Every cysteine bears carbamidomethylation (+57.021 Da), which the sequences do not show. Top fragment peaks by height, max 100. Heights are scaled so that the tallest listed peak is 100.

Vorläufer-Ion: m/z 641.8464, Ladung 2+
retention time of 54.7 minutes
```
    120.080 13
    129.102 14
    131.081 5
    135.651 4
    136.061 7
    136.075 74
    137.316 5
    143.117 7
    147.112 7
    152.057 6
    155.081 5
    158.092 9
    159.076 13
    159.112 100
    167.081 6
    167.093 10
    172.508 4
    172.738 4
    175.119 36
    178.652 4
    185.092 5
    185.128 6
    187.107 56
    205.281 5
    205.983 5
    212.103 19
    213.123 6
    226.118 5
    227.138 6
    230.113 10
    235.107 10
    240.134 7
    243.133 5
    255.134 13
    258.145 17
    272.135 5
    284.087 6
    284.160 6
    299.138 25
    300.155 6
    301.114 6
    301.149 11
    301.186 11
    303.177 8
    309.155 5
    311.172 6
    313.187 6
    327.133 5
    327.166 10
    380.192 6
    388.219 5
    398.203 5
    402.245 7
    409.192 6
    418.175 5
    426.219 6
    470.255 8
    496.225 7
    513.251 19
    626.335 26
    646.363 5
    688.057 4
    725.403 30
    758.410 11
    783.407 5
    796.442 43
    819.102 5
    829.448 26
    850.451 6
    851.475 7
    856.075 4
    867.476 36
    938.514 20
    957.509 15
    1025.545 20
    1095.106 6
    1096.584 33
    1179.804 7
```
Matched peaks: 159.112 is a2+, 187.107 is b2+, 796.442 is y7+, 867.476 is y8+, 175.119 is y1+, 1096.584 is y11+, 725.403 is y6+, 626.335 is y5+, 938.514 is y9+, 1025.545 is y10+, 513.251 is y4+, 212.103 is internal-ASA-H2O, 258.145 is b3+, 159.076 is internal-AS, 301.149 is internal-ASAA, 230.113 is internal-ASA, 327.166 is b4-H2O+, 158.092 is y1-NH3+, 240.134 is b3-H2O+, 496.225 is y4-NH3+, 426.219 is y3+, 850.451 is y8-NH3+, 313.187 is internal-AAAV, 409.192 is y3-NH3+, 131.081 is internal-AS-CO, 272.135 is y2-NH3+, 398.203 is b5-H2O+
ID: SVASAAAVLSHNR [99%]
Mods: none; Molecular formula: C53H91N19O18; Calculated mass: 1281.6789 Da; Intensity explained: 56%; Backbone bonds with an ion: 10 of 12; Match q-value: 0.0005; Organism: Homo sapiens; Observed mass: 1281.678 Da; Residues the ladder does not order: S1-V2, H11-N12

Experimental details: The biological source of the sample is Homo sapiens. The sample: strain: OCI-AML5; material: cells. Digestion of the proteins employed trypsin. Instrument = Q Exactive HF; fragmentation = HCD.